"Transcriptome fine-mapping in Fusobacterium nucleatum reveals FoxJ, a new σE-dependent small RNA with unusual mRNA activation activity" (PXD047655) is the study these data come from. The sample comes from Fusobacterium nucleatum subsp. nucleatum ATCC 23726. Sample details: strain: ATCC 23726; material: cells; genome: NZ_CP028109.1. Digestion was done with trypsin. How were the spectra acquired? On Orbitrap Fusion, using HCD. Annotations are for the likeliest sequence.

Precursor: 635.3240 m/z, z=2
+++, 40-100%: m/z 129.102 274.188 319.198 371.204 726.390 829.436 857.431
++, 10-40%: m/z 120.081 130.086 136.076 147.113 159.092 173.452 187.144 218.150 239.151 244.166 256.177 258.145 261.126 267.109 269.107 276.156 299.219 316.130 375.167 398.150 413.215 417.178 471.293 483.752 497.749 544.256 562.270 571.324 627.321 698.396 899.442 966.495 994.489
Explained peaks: 147.113: y1 +K; 276.156: y2 +E; 413.215: y3 +H; 544.256: y4 +M; 899.442: y8; 256.177: b2 +VR; 371.204: b3 +N(+0.98); 627.321: b6 +ANA; 726.390: b7 +V; 857.431: b8 +M; 994.489: b9 +H; 497.749: b9++; 562.270: b10++ +E; 129.102: y1-H2O; 130.086: y1-NH3; 258.145: y2-H2O; 239.151: b2-NH3; 698.396: a7; 829.436: a8; 966.495: a9; 267.109: int HE; 269.107: int MH; 398.150: int MHE
Suggested sequence: VRN(+0.98)ANAVMHEK
Match confidence: almost certain, 99%
Mods: deamidation on N3 | Chemical formula: C52H88N18O17S | Mass error: +3.1 ppm | Bond coverage: 7 of 10 | From protein: Small ribosomal subunit protein uS8 (rpsH, Q8RIH0) | Observed mass: 1268.633 Da